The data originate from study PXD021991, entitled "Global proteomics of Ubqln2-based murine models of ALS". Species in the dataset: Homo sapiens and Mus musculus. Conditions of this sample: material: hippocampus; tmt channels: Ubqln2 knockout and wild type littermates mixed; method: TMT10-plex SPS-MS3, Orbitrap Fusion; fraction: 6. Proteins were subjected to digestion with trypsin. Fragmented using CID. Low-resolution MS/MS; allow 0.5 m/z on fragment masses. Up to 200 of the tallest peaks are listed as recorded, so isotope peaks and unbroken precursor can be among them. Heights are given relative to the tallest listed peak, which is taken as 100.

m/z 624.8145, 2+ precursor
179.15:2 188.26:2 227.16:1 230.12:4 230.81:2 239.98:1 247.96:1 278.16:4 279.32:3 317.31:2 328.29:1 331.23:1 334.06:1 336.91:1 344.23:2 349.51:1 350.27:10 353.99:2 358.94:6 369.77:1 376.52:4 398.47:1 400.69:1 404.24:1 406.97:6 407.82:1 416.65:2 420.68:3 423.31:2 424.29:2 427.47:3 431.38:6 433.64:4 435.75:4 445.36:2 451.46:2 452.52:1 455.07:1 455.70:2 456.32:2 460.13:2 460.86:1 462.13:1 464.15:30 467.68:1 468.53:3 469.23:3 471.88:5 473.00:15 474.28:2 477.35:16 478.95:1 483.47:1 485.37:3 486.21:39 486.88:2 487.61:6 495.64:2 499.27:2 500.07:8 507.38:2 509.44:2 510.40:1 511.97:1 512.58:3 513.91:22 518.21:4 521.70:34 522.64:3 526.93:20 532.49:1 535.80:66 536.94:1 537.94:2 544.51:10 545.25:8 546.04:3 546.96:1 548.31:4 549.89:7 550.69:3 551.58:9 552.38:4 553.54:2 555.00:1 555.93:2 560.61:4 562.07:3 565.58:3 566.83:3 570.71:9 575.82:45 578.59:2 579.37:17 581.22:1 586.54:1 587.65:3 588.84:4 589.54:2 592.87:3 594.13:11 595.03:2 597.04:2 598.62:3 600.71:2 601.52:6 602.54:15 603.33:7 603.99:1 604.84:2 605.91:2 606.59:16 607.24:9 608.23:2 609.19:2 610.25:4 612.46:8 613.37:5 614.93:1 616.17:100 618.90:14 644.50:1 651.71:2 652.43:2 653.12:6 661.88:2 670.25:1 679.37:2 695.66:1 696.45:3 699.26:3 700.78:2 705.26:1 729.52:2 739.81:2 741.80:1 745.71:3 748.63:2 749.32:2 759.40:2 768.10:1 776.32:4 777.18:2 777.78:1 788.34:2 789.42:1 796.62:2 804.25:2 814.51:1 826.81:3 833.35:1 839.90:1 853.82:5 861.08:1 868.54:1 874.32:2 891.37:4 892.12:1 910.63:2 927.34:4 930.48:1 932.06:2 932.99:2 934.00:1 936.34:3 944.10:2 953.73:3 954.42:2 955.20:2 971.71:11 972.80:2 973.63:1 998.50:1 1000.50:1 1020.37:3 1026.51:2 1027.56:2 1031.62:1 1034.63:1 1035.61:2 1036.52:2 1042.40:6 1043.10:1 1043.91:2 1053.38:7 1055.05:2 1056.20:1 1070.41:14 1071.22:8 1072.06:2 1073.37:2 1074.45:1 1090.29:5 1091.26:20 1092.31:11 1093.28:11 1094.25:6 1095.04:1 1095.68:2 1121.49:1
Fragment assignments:
278.16  y2
317.31  b1
350.27  b4 2+
445.36  a2
456.32  b2-NH3
486.21  b7 2+
535.80  b8 2+
616.17  p-H2O 2+
679.37  y6
699.26  b4
776.32  y7
777.18  y7 isotope
971.71  b7
972.80  b7 isotope
1070.41  b8
1071.22  b8 isotope
Top hit: [TMT6plex]-SRPENGTVC[Carbamidomethyl] (confidence 95%)
Calculated mass: 1247.6131 Da